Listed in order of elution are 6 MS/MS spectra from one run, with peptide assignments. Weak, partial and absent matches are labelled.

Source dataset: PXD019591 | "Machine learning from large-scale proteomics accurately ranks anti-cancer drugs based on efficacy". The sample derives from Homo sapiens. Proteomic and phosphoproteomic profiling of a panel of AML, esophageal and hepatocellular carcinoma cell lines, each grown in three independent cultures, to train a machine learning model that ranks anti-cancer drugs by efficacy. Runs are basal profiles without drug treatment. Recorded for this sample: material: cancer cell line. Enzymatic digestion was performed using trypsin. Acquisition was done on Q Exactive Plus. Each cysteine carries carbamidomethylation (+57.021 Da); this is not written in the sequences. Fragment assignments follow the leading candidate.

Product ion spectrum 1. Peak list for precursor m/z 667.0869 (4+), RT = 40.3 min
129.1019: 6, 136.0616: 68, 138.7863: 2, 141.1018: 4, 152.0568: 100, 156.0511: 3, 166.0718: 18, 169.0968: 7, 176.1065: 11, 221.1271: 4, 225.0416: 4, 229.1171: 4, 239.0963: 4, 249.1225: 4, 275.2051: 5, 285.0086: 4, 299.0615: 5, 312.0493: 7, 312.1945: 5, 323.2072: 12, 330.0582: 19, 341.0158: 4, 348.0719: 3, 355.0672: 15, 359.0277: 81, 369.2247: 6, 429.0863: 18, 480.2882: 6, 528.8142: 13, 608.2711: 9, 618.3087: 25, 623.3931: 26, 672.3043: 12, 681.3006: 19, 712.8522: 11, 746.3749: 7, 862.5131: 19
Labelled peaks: y1-18 = 129.10 | a2 = 221.13 | b2 = 249.12 | y6^2 = 312.19 | y10^2 = 480.29 | y11^2 = 528.81 | y6 = 623.39 | y9 = 862.51
Peptide call: FTPPAESGS[Phospho]PSKETLPPPAAPPKPGK
ID confidence: 0.35
Alternatives: FTPPAESGSPSKET[Phospho]LPPPAAPPKPGK, 0.10; FTPPAESGSPS[Phospho]KETLPPPAAPPKPGK, 0.10; FTPPAES[Phospho]GSPSKETLPPPAAPPKPGK, 0.05

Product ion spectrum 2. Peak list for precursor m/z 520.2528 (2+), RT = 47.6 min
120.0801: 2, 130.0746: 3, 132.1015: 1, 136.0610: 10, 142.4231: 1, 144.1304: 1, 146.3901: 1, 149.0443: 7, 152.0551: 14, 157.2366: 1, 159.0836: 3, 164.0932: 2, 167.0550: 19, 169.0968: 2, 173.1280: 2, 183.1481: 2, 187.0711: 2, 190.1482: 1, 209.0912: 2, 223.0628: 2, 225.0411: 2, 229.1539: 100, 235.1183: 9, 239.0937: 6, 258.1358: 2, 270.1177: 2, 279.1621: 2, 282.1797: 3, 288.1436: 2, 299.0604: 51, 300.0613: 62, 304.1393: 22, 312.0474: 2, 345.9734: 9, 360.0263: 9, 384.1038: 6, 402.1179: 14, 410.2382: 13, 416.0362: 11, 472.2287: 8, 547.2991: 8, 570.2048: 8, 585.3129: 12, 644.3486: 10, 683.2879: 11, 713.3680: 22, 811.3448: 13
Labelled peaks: y1 = 132.10 | y2 = 229.15 | b5 = 644.35 | b6-98 = 713.37 | b6 = 811.34
Peptide call: KRMVES[Phospho]PL
ID confidence: 0.90
Chemical formula: C41H75N12O15PS | Explained intensity: 29% | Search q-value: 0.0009 | Protein's organism: Homo sapiens

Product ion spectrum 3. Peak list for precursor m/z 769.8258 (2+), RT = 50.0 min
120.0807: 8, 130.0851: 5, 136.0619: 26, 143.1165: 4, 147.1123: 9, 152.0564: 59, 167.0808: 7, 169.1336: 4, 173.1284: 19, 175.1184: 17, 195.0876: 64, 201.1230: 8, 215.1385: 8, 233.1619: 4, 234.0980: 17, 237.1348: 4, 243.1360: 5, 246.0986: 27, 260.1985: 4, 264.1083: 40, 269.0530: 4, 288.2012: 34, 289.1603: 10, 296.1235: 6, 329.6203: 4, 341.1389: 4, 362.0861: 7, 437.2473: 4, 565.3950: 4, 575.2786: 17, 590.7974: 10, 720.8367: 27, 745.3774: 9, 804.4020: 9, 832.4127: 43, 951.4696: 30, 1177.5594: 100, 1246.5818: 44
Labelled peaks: immonium F = 120.08 | y1 = 175.12 | b2 = 195.09 | b3-98 = 264.11 | b3 = 362.09 | precursor-98^2 = 720.84 | y7 = 804.40 | y8 = 951.47 | y10 = 1177.56 | y11-98 = 1246.58
Peptide call: HGS[Phospho]PEFCGILGER
ID confidence: 0.90
Chemical formula: C62H96N19O23PS | Explained intensity: 49% | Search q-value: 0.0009 | Protein's organism: Homo sapiens

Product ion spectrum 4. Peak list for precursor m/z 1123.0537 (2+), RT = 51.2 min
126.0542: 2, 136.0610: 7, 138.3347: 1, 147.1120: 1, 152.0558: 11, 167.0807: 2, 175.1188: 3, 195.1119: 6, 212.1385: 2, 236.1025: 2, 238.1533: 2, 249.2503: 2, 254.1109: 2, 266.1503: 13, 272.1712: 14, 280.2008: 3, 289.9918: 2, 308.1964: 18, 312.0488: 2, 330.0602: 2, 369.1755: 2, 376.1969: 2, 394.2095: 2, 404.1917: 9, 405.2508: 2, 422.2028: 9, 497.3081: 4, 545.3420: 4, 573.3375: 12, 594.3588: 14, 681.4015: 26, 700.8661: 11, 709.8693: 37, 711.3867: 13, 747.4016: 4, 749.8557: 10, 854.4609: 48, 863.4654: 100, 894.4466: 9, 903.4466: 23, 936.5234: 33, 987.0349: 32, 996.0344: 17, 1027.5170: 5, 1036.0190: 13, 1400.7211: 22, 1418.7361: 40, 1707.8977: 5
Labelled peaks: y1 = 175.12 | internal-PP = 195.11 | b3-18 = 254.11 | internal-PPA = 266.15 | y2 = 272.17 | internal-PPL = 308.20 | b4 = 369.18 | internal-PPLP = 405.25 | b5-18 = 422.20 | internal-PPAPPL = 573.34 | y6 = 681.40 | y15-98^2 = 700.87 | b8 = 747.40 | y15^2 = 749.86 | y18-98^2 = 854.46 | y18-18^2 = 894.45 | y18^2 = 903.45 | y9 = 936.52 | y21-98^2 = 987.03 | y21^2 = 1036.02 | y15-98 = 1400.72 | y18-98 = 1707.90
Peptide call: SSPPAPPLPPGSGS[Phospho]PGTPQALPR
ID confidence: 0.80
Alternatives: SSPPAPPLPPGS[Phospho]GSPGTPQALPR, 0.10
Protein's organism: Homo sapiens

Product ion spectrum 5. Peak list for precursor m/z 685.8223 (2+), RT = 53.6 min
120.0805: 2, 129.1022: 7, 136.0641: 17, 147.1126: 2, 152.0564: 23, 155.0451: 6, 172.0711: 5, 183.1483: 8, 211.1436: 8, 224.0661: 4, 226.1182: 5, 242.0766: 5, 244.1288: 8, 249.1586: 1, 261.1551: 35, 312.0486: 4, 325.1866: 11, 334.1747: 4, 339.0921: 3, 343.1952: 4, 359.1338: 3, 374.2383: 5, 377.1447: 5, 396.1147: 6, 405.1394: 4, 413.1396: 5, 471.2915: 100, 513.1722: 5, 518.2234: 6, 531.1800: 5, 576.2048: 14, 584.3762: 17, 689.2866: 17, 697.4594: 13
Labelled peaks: y1-18 = 129.10 | y1 = 147.11 | b2-17 = 155.05 | b2 = 172.07 | internal-IP-28 = 183.15 | internal-IP = 211.14 | y2-17 = 244.13 | y2 = 261.16 | internal-PIN = 325.19 | internal-GYI = 334.17 | y3 = 374.24 | b5-98 = 413.14 | y4 = 471.29 | b6-98 = 576.20 | y5 = 584.38 | b7-98 = 689.29 | y6 = 697.46
Peptide call: GNS[Phospho]DGYIIPINK
ID confidence: 0.99
Chemical formula: C57H92N15O22P | Explained intensity: 72% | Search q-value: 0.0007 | Protein's organism: Homo sapiens

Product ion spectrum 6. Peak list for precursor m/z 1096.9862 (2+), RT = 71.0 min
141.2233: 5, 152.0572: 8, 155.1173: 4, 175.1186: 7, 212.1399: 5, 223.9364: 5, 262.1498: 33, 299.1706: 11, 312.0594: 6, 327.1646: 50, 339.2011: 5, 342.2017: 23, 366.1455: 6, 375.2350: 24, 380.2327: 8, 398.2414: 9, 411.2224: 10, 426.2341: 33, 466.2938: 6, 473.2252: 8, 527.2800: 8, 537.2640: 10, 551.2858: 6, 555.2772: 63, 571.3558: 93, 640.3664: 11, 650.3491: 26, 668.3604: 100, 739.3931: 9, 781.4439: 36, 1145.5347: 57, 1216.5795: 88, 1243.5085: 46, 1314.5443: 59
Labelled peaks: y1 = 175.12 | y2 = 262.15 | internal-IAGG = 299.17 | b3 = 312.06 | b4-98 = 327.16 | internal-IVE = 342.20 | y3 = 375.24 | b5-98 = 426.23 | b6-98 = 555.28 | y5 = 571.36 | b7-98 = 668.36 | b8-98 = 781.44 | y12-98 = 1145.53 | y13-98 = 1216.58 | y12 = 1243.51 | y13 = 1314.54
Peptide call: S[Phospho]GSIVELIAGGGSSCS[Phospho]PVLSR
ID confidence: 0.60
Alternatives: SGS[Phospho]IVELIAGGGSSCS[Phospho]PVLSR, 0.25; S[Phospho]GSIVELIAGGGSS[Phospho]CSPVLSR, 0.05
Protein's organism: Homo sapiens